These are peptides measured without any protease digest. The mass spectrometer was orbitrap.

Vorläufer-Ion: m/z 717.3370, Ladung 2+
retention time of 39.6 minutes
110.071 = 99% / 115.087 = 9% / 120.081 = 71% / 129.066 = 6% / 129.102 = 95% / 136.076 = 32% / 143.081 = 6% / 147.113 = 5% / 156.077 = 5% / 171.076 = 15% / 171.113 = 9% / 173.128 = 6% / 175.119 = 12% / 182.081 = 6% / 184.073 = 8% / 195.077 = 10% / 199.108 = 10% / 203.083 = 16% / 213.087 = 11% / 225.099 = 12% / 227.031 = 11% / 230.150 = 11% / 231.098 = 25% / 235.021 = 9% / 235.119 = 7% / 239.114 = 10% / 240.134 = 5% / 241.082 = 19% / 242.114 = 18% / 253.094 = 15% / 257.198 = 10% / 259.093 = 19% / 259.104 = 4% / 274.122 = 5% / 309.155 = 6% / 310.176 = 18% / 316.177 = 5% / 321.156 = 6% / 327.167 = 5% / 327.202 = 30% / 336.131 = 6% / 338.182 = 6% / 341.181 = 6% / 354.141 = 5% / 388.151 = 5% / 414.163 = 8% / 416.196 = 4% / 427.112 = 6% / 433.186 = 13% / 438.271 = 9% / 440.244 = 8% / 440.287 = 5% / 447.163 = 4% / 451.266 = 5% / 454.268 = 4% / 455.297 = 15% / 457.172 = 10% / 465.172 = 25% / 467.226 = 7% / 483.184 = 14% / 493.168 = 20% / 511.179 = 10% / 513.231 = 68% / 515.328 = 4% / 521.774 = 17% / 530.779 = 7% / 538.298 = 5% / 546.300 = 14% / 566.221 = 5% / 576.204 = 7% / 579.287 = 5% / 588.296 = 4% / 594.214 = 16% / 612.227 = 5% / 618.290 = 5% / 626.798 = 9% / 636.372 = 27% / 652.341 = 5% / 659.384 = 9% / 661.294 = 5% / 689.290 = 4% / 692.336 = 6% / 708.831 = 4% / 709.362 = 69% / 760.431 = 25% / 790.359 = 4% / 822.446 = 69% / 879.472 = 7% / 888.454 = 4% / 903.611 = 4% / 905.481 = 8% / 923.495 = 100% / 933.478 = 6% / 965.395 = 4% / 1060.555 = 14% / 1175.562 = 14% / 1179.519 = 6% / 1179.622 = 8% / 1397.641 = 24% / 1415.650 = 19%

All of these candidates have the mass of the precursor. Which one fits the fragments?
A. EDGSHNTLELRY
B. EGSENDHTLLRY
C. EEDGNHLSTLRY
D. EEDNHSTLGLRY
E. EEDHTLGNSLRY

It's E: EEDHTLGNSLRY. b and y ions with a match: 4 for A, 4 for B, 9 for C, 9 for D and 15 for E.

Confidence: 0.99
Annotation: 923.495: y8 | 110.071: immonium H | 709.362: y6 | 822.446: y7 | 136.076: immonium Y | 231.098: a2 | 493.168: b4-H2O | 259.093: b2 | 241.082: b2-H2O | 521.774: y9-H2O++ | 594.214: b5-H2O | 253.094: internal DH | 483.184: a4 | 1060.555: y9 | 225.099: internal DH-CO | 239.114: internal HT | 511.179: b4 | 626.798: b11++ | 171.113: internal LG | 905.481: y8-H2O | 530.779: y9++ | 467.226: internal DHTL | 692.336: y6-NH3 | 182.081: y1 | 338.182: y2 | 336.131: internal DHT-H2O | 321.156: y2-NH3 | 612.227: b5 | 652.341: y5 | 451.266: y3 | 354.141: internal DHT | 538.298: y4 | 579.287: y10-H2O++ | 618.290: b11-NH3++ | 588.296: y10++ | 259.104: internal GNS | 965.395: b9-H2O